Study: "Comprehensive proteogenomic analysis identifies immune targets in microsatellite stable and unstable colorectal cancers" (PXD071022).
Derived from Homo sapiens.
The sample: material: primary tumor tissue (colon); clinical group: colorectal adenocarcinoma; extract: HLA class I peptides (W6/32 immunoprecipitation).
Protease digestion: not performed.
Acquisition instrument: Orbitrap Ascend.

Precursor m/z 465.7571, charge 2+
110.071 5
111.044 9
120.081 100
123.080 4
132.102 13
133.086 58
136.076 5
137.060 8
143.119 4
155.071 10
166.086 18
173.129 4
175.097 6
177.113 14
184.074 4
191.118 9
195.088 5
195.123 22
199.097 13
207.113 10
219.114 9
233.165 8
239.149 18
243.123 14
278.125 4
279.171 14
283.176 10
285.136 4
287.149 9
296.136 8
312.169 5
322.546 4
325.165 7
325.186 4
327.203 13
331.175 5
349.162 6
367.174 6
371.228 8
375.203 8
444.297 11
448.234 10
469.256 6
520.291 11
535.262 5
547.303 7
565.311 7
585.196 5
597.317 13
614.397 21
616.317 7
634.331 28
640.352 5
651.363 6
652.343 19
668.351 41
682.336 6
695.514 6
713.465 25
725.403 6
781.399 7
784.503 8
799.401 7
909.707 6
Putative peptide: GHTAVVSFL
Estimated probability: 99%
Also possible: none found
Modifications: none
Theoretical neutral mass: 929.4971 Da
Explained intensity: 33%
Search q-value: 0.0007
From protein: Cyclin-dependent kinase 4 inhibitor D (CDKN2D, P55273)
Taxon: Homo sapiens
What each peak is:
110.071 5 Imm-H
111.044 9 ?
120.081 100 Imm-F
123.080 4 ?
132.102 13 y1
133.086 58 ?
136.076 5 ?
137.060 8 ?
143.119 4 ?
155.071 10 ?
166.086 18 ?
173.129 4 ?
175.097 6 ?
177.113 14 ?
184.074 4 ?
191.118 9 ?
195.088 5 b2
195.123 22 ?
199.097 13 ?
207.113 10 ?
219.114 9 ?
233.165 8 ?
239.149 18 ?
243.123 14 ?
278.125 4 b3-H2O
279.171 14 y2
283.176 10 ?
285.136 4 ?
287.149 9 ?
296.136 8 b3
312.169 5 ?
322.546 4 ?
325.165 7 ?
325.186 4 ?
327.203 13 ?
331.175 5 ?
349.162 6 b4-H2O
367.174 6 b4
371.228 8 int(TAVV)
375.203 8 ?
444.297 11 ?
448.234 10 b5-H2O
469.256 6 ?
520.291 11 ?
535.262 5 ?
547.303 7 b6-H2O
565.311 7 b6
585.196 5 ?
597.317 13 ?
614.397 21 ?
616.317 7 ?
634.331 28 b7-H2O
640.352 5 ?
651.363 6 ?
652.343 19 b7
668.351 41 ?
682.336 6 ?
695.514 6 ?
713.465 25 ?
725.403 6 ?
781.399 7 b8-H2O
784.503 8 ?
799.401 7 ?
909.707 6 ?